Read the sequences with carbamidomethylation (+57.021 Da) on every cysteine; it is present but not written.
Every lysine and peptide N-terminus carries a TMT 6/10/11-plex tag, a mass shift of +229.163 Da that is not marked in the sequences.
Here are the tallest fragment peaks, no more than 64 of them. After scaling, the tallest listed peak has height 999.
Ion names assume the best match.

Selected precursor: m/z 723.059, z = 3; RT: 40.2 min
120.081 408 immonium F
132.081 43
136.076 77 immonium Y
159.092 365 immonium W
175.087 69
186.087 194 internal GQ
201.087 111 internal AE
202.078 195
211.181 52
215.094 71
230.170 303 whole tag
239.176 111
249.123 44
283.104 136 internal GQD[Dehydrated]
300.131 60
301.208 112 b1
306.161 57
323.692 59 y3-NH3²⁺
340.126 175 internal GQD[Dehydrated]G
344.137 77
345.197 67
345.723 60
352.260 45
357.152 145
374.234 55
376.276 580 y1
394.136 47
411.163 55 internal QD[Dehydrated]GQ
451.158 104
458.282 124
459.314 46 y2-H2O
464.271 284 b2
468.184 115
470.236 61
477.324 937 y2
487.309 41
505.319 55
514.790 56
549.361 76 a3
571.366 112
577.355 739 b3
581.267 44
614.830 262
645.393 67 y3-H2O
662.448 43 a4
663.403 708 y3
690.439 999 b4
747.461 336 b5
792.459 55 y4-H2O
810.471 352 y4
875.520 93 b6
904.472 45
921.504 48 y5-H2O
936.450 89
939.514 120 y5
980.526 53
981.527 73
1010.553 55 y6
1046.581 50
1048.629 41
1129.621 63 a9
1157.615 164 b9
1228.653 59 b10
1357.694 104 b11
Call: AYLLGQD[Dehydrated]GQAEFWTK (0.85) / anything else (0.15)
Matched intensity: 76%; Backbone bonds with an ion: 12 of 14; Source protein: Copper-binding protein MbnP-like domain-containing protein (EU348_12590, A0A411DNM6); Observed mass: 2166.155 Da; Order not fixed by the main ion series: D7-Q9

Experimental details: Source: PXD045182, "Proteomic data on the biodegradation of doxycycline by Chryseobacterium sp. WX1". The sample is from Chryseobacterium sp. P567. Sample details: strain: WX1; material: cells; time: 24 h; medium: doxycycline degradation medium. Digestion was done with trypsin. The peptide ions were fragmented by HCD; the mass spectrometer was Orbitrap Exploris 480.